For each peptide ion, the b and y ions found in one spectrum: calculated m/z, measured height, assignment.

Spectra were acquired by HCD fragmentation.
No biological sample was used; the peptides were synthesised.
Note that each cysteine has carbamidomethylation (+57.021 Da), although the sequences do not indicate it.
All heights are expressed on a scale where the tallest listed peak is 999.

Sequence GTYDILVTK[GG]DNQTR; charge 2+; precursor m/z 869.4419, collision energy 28
159.0764[60] b2
175.1190[70] y1
276.1666[60] y2
404.2252[20] y3
437.1667[300] b4
518.2681[150] y4
538.2782[40] y8 2+
550.2507[230] b5
594.8202[30] y9 2+
633.2951[240] y5
651.3622[30] y10 2+
663.3348[120] b6
708.8757[80] y11 2+
762.4033[80] b7
790.4073[50] y12 2+
840.9312[20] y13 2+
863.4509[30] b8
875.4330[240] y6
976.4807[999] y7
1075.5491[809] y8
1188.6332[729] y9
1301.7172[80] y10
1416.7441[50] y11

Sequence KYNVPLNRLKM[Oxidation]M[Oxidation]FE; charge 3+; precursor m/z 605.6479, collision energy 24
136.0744[42] Y immonium
148.0604[113] y1
292.1656[98] b2
295.1288[98] y2
406.2085[28] b3
442.1642[56] y3
493.2825[42] b8 2+
505.2769[98] b4
549.8246[42] b9 2+
589.1996[42] y4
613.8720[84] b10 2+
655.8334[478] y10 2+
687.3897[56] b11 2+
705.3676[98] y11 2+
760.9074[84] b12 2+
762.3891[563] y12 2+
834.4417[42] b13 2+
843.9207[999] y13 2+
1310.6595[42] y10

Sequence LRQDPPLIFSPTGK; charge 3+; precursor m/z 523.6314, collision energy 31
147.1128[20] y1
201.6210[10] y4 2+
204.1343[70] y2
257.1426[90] b4 2+
270.1924[10] b2
305.1819[50] y3
305.6690[330] b5 2+
318.6712[30] y6 2+
354.1954[729] b6 2+
375.2133[40] y7 2+
398.2510[20] b3
402.2347[599] y4
410.7374[260] b7 2+
467.2794[140] b8 2+
480.2816[40] y9 2+
489.2667[450] y5
513.2780[629] b4
528.8080[80] y10 2+
540.8137[20] b9 2+
610.3307[599] b5
636.3351[999] y6
707.3835[30] b6
749.4192[629] y7
820.4676[769] b7
862.5033[190] y8
933.5516[160] b8
959.5560[70] y9

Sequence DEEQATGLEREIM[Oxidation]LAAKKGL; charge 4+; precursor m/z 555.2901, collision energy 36
132.1019[589] y1
189.1234[130] y2
245.0768[999] b2
294.1974[50] y6 2+
317.2183[310] y3
350.7394[40] y7 2+
374.1194[170] b3
415.9164[30] y11 3+
424.2571[120] y8 2+
445.3133[130] y4
496.6253[90] y13 3+
502.1780[40] b4
515.6324[230] y14 3+
549.3151[559] y15 3+
572.9941[320] y16 3+
587.3875[250] y6
623.3710[100] y11 2+
658.6945[60] y18 3+
687.8923[270] y12 2+
700.4716[180] y7
744.4343[140] y13 2+
772.9451[569] y14 2+
823.4689[290] y15 2+
847.5070[90] y8
858.9875[310] y16 2+

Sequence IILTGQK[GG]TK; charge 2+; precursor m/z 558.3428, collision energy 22
147.1128[70] y1
227.1754[599] b2
340.2595[130] b3
441.3072[90] b4
445.2587[390] y7 2+
501.8008[120] y8 2+
618.3569[70] y4
675.3784[240] y5
776.4261[460] y6
889.5101[999] y7
969.5728[50] b8

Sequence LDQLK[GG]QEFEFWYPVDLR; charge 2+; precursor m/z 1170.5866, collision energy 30
175.1190[80] y1
229.1183[20] b2
288.2030[559] y2
357.1768[300] b3
403.2299[90] y3
470.2609[110] b4
502.2984[20] y4
599.3511[999] y5
712.3988[160] b5
762.4145[480] y6
840.4574[80] b6
935.9598[50] y13 2+
948.4938[250] y7
969.5000[60] b7
992.5018[10] y14 2+
1095.5621[240] y8
1114.0446[70] y16 2+
1116.5684[30] b8
1224.6047[140] y9
1245.6110[50] b9
1371.6732[140] y10
1392.6794[40] b10
1500.7158[140] y11
1578.7587[30] b11
1628.7744[180] y12
1741.8220[30] b12
1870.9122[40] y13